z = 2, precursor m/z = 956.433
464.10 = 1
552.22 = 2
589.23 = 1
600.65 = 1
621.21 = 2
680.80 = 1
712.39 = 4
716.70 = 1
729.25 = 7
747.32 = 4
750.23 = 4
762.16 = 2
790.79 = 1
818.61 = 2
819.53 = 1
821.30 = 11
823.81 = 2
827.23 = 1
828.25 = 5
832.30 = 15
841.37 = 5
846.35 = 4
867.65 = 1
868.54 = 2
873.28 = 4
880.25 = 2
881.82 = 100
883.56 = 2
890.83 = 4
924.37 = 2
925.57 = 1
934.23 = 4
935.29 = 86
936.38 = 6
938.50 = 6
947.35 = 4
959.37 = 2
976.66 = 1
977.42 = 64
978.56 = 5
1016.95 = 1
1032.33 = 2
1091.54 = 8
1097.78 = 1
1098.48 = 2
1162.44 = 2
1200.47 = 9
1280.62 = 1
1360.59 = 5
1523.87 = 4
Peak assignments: b6 = 935.29 | y9 = 977.42 | b5 = 821.30 | b9 = 1200.47 | y10 = 1091.54 | b6 13C = 936.38 | y9 13C = 978.56 | b10 = 1360.59 | parent-H2O++ = 947.35 | y6 = 712.39 | b4 = 750.23 | b3 = 621.21 | y8 = 880.25 | y5 = 552.22
Top hit: (+229.16)-C(+57.02)C(+57.02)AEANPPAC(+57.02)YGTVL
Reliability: almost certain
Elemental formula: C77[13C]4H127N20[15N]O26S3; Calculated monoisotopic mass: 1910.8528 Da; Backbone bonds with an ion: 7 of 14; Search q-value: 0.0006; Protein: Albumin (Alb, P07724); Position in protein: 384-398; Organism: Mus musculus; Peptide ends: one end was not made by the enzyme; Order not shown by the fragments: C1-A3, P8-A9, Y11-L15

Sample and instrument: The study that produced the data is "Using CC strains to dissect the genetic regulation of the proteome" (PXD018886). The material is from Mus musculus. Experimental condition: material: liver; strain: Collaborative Cross inbred strains (mixed); mixed: 10 Collaborative Cross mice of both sexes plus pooled reference channel. Protein digestion was performed with trypsin. Setup: Orbitrap Fusion Lumos, CID. Fragments were measured at unit resolution, so match them within 0.5 m/z.